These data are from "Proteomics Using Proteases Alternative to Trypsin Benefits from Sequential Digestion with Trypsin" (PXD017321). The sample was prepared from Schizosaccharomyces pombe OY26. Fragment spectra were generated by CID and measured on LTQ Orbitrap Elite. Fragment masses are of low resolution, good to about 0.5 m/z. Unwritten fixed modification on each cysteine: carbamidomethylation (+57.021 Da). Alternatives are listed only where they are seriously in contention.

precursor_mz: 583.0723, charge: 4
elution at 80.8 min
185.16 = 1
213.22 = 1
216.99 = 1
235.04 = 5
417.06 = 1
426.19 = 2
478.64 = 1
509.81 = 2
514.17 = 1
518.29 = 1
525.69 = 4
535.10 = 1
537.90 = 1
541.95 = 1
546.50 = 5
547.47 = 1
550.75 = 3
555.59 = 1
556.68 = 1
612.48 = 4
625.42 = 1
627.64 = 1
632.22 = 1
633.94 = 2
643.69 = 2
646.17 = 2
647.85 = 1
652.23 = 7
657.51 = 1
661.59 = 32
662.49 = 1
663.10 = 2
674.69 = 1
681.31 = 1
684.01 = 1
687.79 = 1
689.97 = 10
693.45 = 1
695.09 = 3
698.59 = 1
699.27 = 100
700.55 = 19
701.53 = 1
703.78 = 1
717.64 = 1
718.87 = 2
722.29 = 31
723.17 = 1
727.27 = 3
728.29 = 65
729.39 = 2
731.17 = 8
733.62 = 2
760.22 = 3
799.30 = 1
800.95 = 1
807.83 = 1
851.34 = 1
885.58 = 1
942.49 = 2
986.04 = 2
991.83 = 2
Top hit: IVSIAKRTGANLVHPGYGFLSE
How sure: probable
Could also be: none close
PTMs: none
Molecular formula: C106H169N29O30
Theoretical neutral mass: 2328.2590 Da
Precursor error: +0.5 ppm
Explained intensity: 65%
Bonds covered: 4 of 21
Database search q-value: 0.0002
Protein: Pyruvate carboxylase (pyr1, Q9UUE1)
Species: Schizosaccharomyces pombe
Residues the ladder does not order: I1-K6, R7-F19
Marked peaks: y2 at 235.04 | b6 at 612.48 | b19^3+ at 661.59 | b20^3+ at 699.27 | y20-H2O^3+ at 700.55 | b21^3+ at 728.29 | b14^2+ or y14^2+ at 731.17 | b19^2+ at 991.83